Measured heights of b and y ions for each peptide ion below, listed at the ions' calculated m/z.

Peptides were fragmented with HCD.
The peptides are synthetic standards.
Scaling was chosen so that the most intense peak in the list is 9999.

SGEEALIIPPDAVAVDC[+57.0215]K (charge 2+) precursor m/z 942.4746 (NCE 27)
peak 145.061 49 [b2]
peak 274.103 236 [b3]
peak 307.143 136 [y2]
peak 403.146 263 [b4]
peak 422.170 167 [y3]
peak 474.183 942 [b5]
peak 487.734 20 [y9(2+)]
peak 521.239 117 [y4]
peak 536.261 161 [y10(2+)]
peak 587.267 2754 [b6]
peak 592.276 380 [y5]
peak 691.344 104 [y6]
peak 700.351 2785 [b7]
peak 762.381 251 [y7]
peak 813.435 809 [b8]
peak 877.408 169 [y8]
peak 910.488 37 [b9]
peak 974.461 327 [y9]
peak 1071.514 9999 [y10]
peak 1184.598 2766 [y11]
peak 1297.682 1117 [y12]
peak 1410.766 401 [y13]
peak 1462.779 24 [b15]
peak 1481.803 89 [y14]

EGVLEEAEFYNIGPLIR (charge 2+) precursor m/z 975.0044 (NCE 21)
peak 175.119 1463 [y1]
peak 286.140 2058 [b3]
peak 288.203 620 [y2]
peak 399.224 933 [b4]
peak 498.340 6347 [y4]
peak 528.266 1311 [b5]
peak 555.361 9999 [y5]
peak 657.309 1416 [b6]
peak 668.445 1590 [y6]
peak 728.346 1755 [b7]
peak 782.488 4213 [y7]
peak 832.438 545 [y14(2+)]
peak 857.389 2729 [b8]
peak 945.552 4091 [y8]
peak 1004.457 1961 [b9]
peak 1092.620 3364 [y9]
peak 1167.520 1283 [b10]
peak 1221.663 3125 [y10]
peak 1281.563 1125 [b11]
peak 1292.700 2868 [y11]
peak 1394.647 2937 [b12]
peak 1421.742 1965 [y12]
peak 1451.669 1683 [b13]
peak 1550.785 1655 [y13]

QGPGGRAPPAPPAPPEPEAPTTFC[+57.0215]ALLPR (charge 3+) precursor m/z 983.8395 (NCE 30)
peak 175.119 204 [y1]
peak 186.087 95 [b2]
peak 272.172 574 [y2]
peak 361.191 184 [b8(2+)]
peak 385.256 240 [y3]
peak 445.236 228 [b10(2+)]
peak 493.762 742 [b11(2+)]
peak 542.288 297 [b12(2+)]
peak 569.377 168 [y5]
peak 577.807 504 [b13(2+)]
peak 588.316 375 [y10(2+)]
peak 623.834 172 [y11(2+)]
peak 624.321 449 [b7]
peak 626.333 435 [b14(2+)]
peak 729.408 265 [y6]
peak 736.882 832 [y13(2+)]
peak 739.381 217 [b16(2+)]
peak 849.930 209 [y15(2+)]
peak 876.476 316 [y7]
peak 887.947 206 [b19(2+)]
peak 889.464 2087 [b10]
peak 898.456 9999 [y16(2+)]
peak 1031.027 2178 [y19(2+)]
peak 1154.607 3635 [b13]
peak 1163.599 202 [y22(2+)]
peak 1175.624 1202 [y10]
peak 1246.661 509 [y11]
peak 1472.757 1302 [y13]
peak 1477.755 383 [b16]
peak 1698.852 472 [y15]
peak 1795.905 393 [y16]

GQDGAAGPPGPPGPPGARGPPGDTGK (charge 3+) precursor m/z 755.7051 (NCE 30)
peak 147.113 591 [y1]
peak 186.087 1284 [b2]
peak 301.114 1107 [b3]
peak 305.182 1412 [y3]
peak 358.136 445 [b4]
peak 429.173 754 [b5]
peak 500.210 597 [b6]
peak 557.231 810 [b7]
peak 603.815 487 [y13(2+)]
peak 680.852 740 [y15(2+)]
peak 728.357 1235 [y8]
peak 729.378 3308 [y16(2+)]
peak 757.889 1506 [y17(2+)]
peak 806.416 2700 [y18(2+)]
peak 854.942 9999 [y19(2+)]
peak 883.453 6484 [y20(2+)]
peak 884.458 3178 [y9]
peak 918.971 2588 [y21(2+)]
peak 954.490 708 [y22(2+)]
peak 955.496 540 [y10]
peak 983.000 729 [y23(2+)]
peak 1040.514 1250 [y24(2+)]
peak 1360.697 564 [y15]

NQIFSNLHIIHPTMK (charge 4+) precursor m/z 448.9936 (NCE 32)
peak 147.113 2553 [y1]
peak 238.631 6518 [y4(2+)]
peak 243.109 4499 [b2]
peak 278.153 2252 [y2]
peak 307.160 785 [y5(2+)]
peak 326.185 563 [y8(3+)]
peak 356.193 856 [b3]
peak 363.879 379 [y9(3+)]
peak 379.201 2171 [y3]
peak 401.894 605 [y10(3+)]
peak 420.244 659 [y7(2+)]
peak 430.904 4370 [y11(3+)]
peak 476.254 8276 [y4]
peak 479.927 4733 [y12(3+)]
peak 488.773 4770 [y8(2+)]
peak 545.315 1687 [y9(2+)]
peak 602.337 2517 [y10(2+)]
peak 613.313 2326 [y5]
peak 645.853 9999 [y11(2+)]
peak 719.387 4877 [y12(2+)]
peak 726.397 3396 [y6]
peak 839.481 3967 [y7]
peak 976.540 2274 [y8]

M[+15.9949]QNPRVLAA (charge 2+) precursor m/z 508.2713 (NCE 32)
peak 161.092 2893 [y2]
peak 274.176 200 [y3]
peak 276.101 2964 [b2]
peak 313.703 87 [y6(2+)]
peak 322.153 1573 [b5(2+)]
peak 371.687 2339 [b6(2+)]
peak 373.245 51 [y4]
peak 390.144 1654 [b3]
peak 428.229 1871 [b7(2+)]
peak 463.747 864 [b8(2+)]
peak 529.346 507 [y5]
peak 626.398 9999 [y6]
peak 643.298 874 [b5]
peak 740.441 7821 [y7]
peak 742.366 2832 [b6]
peak 855.451 2439 [b7]
peak 868.500 1330 [y8]
peak 926.488 442 [b8]

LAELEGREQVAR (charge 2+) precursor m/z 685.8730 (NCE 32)
peak 175.119 9242 [y1]
peak 185.128 4592 [b2]
peak 246.156 1228 [y2]
peak 314.171 5673 [b3]
peak 345.224 676 [y3]
peak 379.717 133 [y6(2+)]
peak 408.228 9091 [y7(2+)]
peak 427.255 1017 [b4]
peak 472.749 533 [y8(2+)]
peak 473.283 3186 [y4]
peak 513.764 747 [b9(2+)]
peak 529.291 9999 [y9(2+)]
peak 556.298 576 [b5]
peak 563.299 428 [b10(2+)]
peak 593.812 1363 [y10(2+)]
peak 602.326 2220 [y5]
peak 613.319 165 [b6]
peak 629.331 1175 [y11(2+)]
peak 769.420 1193 [b7]
peak 815.448 435 [y7]
peak 898.463 1875 [b8]
peak 944.491 161 [y8]
peak 1026.521 1147 [b9]
peak 1125.590 1632 [b10]
peak 1196.627 5122 [b11]

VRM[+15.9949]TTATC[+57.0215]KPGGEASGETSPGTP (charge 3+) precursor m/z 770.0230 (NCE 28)
peak 116.071 9999 [y1]
peak 217.118 1349 [y2]
peak 274.140 493 [y3]
peak 371.193 3215 [y4]
peak 504.260 463 [b4]
peak 533.263 487 [b9(2+)]
peak 605.308 721 [b5]
peak 676.345 1100 [b6]
peak 738.850 468 [b14(2+)]
peak 777.392 1272 [b7]
peak 782.366 626 [b15(2+)]
peak 810.877 586 [b16(2+)]
peak 875.398 1749 [b17(2+)]
peak 902.905 292 [y19(2+)]
peak 925.922 1920 [b18(2+)]
peak 937.423 3596 [b8]
peak 969.438 8495 [b19(2+)]
peak 1046.475 1963 [b21(2+)]
peak 1065.518 2376 [b9]
peak 1089.469 477 [y12]
peak 1096.999 2912 [b22(2+)]
peak 1146.491 2444 [y13]

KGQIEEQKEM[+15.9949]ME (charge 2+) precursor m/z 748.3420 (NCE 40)
peak 148.060 9999 [y1]
peak 186.124 4933 [b2]
peak 279.101 3818 [y2]
peak 314.182 7839 [b3]
peak 426.136 3131 [y3]
peak 427.266 6714 [b4]
peak 535.777 4628 [b9(2+)]
peak 556.309 5946 [b5]
peak 609.295 2356 [b10(2+)]
peak 683.274 3238 [y5]
peak 685.352 8204 [b6]
peak 813.410 6935 [b7]
peak 941.505 3034 [b8]

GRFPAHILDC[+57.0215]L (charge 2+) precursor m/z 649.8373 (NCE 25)
peak 132.102 2218 [y1]
peak 292.133 2268 [y2]
peak 333.677 1077 [b6(2+)]
peak 390.219 1481 [b7(2+)]
peak 407.159 1496 [y3]
peak 446.761 1401 [b8(2+)]
peak 504.275 4445 [b9(2+)]
peak 584.290 9999 [b10(2+)]
peak 633.328 1765 [y5]
peak 666.347 2900 [b6]
peak 770.387 1027 [y6]
peak 892.515 1135 [b8]
peak 1007.542 1161 [b9]